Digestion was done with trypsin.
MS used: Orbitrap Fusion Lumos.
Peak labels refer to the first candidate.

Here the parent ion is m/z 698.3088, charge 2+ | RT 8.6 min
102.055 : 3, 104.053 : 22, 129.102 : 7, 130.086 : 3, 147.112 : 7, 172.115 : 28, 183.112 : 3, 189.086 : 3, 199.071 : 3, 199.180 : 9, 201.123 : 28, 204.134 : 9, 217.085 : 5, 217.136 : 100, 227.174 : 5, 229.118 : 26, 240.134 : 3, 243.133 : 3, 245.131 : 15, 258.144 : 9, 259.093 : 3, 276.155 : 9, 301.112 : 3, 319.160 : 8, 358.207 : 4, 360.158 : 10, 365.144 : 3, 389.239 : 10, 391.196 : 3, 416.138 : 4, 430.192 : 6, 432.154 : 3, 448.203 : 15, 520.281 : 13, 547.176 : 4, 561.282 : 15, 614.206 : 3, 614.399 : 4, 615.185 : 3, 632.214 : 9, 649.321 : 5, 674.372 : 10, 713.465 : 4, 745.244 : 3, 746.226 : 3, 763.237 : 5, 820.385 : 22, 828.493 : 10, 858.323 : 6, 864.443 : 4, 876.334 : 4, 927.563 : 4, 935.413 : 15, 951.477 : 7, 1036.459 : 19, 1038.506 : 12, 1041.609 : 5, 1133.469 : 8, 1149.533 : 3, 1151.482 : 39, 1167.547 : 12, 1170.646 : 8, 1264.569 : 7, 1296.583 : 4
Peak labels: 217.136 (a2), 1151.482 (y10), 201.123 (LD-CO internal), 229.118 (LD internal), 104.053 (Imm-M), 820.385 (y7), 1036.459 (y9), 935.413 (y8), 245.131 (b2), 520.281 (y4), 360.158 (b3), 389.239 (y3), 258.144 (y2-H2O), 276.155 (y2), 1133.469 (y10-H2O), 147.112 (y1), 1264.569 (y11), 129.102 (y1-H2O), 858.323 (b8-H2O), 649.321 (y5), 876.334 (b8), 416.138 (DGNE internal), 102.055 (Imm-E), 432.154 (GNEM internal), 130.086 (y1-NH3), 301.112 (GNE internal), 243.133 (IE internal)
Putative peptide: MLDTDGNEMIEK, probability 99%
Molecular formula: C56H94N14O23S2
Monoisotopic mass: 1394.6058 Da
Mass error: -1.9 ppm
Explained intensity: 62%
Bond coverage: 10 of 11
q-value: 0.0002
Observed mass: 1394.603 Da
Residues the ladder does not order: G6-N7